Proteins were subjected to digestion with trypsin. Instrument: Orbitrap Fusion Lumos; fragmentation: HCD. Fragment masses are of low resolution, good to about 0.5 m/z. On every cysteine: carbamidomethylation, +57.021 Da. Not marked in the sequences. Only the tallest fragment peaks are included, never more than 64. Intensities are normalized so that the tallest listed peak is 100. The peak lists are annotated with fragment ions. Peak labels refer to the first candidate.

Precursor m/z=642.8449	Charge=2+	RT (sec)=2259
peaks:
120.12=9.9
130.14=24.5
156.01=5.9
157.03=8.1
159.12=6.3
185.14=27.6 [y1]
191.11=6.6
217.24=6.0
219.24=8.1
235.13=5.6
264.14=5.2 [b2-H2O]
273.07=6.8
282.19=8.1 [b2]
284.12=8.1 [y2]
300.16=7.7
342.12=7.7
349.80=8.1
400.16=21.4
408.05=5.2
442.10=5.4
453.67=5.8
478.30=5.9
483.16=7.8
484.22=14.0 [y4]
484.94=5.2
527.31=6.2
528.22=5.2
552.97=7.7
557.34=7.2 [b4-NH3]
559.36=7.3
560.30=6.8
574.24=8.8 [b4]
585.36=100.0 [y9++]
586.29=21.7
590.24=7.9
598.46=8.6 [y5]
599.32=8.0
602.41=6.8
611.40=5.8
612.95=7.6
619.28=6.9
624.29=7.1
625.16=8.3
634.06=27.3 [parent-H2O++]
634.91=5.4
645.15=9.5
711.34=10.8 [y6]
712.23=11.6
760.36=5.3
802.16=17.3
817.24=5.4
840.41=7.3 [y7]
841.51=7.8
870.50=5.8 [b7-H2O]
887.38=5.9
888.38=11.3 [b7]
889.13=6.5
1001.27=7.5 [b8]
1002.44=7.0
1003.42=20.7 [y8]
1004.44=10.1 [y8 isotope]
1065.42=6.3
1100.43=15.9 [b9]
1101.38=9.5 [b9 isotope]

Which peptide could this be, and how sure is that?
DR[+10.0083]YEINSLVR[+10.0083] (prob. 99%)

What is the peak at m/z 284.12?
Ion y2 is the peak at m/z 284.12: the last 2 residues (VR), charge 1+.

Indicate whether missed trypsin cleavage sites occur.
None present.